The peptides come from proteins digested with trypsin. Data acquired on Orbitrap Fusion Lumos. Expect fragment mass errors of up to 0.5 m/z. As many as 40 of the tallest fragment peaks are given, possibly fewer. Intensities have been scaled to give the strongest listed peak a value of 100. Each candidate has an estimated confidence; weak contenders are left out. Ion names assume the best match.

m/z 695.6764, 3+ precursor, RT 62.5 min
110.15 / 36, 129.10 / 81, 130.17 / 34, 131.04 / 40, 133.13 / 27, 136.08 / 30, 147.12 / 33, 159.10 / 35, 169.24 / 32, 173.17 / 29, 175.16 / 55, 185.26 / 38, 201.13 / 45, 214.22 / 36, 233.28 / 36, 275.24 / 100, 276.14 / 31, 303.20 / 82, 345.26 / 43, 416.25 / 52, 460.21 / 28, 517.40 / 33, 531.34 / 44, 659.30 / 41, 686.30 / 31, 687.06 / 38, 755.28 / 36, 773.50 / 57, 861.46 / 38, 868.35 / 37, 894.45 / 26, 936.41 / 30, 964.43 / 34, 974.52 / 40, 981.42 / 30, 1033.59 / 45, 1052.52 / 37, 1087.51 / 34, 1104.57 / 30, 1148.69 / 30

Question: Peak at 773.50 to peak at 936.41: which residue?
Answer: Observed difference: 162.91. Matching residue: tyrosine (Y). Residue mass: 163.06.

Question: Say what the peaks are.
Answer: y7 = 773.50 | y1 = 175.16 | y9 = 1033.59 | y5 = 531.34 | y3 = 345.26 | y6 = 659.30 | a2 = 131.04 | b8 = 868.35 | b10 = 1052.52 | immonium H = 110.15 | b7 = 755.28 | b2 = 159.10 | y17++ = 964.43 | y9++ = 517.40 | y8 = 936.41 | b9 = 981.42 | immonium Y = 136.08 | y10 = 1104.57 | y3++ = 173.17 | y4 = 460.21

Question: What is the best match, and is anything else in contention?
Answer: SAC[Carbamidomethyl]GELHLIAPYNQADAVR, 99%

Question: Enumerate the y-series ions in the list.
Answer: y1, y3, y4, y5, y6, y7, y8, y9, y10 and y17.

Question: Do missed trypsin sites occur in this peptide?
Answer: Missed sites: 0.

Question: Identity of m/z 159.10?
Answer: m/z 159.10 corresponds to b2, i.e. the first 2 residues (SA), charge 1+.

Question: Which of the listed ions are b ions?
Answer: b2, b7, b8, b9 and b10.